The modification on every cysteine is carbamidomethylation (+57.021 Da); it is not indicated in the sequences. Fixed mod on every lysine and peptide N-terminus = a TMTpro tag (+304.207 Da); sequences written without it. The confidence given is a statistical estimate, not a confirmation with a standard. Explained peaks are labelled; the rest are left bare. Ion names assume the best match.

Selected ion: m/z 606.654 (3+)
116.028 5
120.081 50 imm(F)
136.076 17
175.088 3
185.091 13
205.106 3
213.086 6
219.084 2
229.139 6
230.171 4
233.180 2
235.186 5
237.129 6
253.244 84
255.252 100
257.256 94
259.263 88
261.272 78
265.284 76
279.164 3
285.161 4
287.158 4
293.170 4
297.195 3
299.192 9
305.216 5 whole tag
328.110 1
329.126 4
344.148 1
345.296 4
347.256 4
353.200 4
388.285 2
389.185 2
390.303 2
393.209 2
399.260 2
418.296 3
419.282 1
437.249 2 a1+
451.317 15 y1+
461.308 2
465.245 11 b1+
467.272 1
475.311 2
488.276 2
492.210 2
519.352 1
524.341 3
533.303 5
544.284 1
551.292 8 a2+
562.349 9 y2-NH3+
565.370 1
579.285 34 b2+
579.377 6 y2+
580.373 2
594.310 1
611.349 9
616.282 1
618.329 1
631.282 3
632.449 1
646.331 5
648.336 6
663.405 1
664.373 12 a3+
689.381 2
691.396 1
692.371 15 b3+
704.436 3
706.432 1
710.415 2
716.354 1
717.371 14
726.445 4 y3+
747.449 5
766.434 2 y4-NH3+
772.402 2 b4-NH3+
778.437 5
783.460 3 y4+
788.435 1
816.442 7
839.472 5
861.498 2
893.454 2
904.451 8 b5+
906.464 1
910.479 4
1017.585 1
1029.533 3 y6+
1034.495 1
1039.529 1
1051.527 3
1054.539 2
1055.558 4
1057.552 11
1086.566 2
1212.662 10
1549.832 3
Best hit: CNIPDMGFQK
Confidence: 0.99
Not ruled out: nothing close
Mods: only the fixed ones; Molecular formula: C67[13C]14H130N16[15N]4O22S2; Measured neutral mass: 1816.940 Da

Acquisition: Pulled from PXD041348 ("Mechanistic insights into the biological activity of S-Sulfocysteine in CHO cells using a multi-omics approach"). The sample was obtained from Cricetulus griseus. Sample details: run type: fraction series; strain: CHO-K1 GS; material: cells; extract: tryptic peptides, high pH reversed-phase fraction; fraction: fraction 3. Proteins were subjected to digestion with trypsin. The experiment used timsTOF Pro as its mass spectrometer.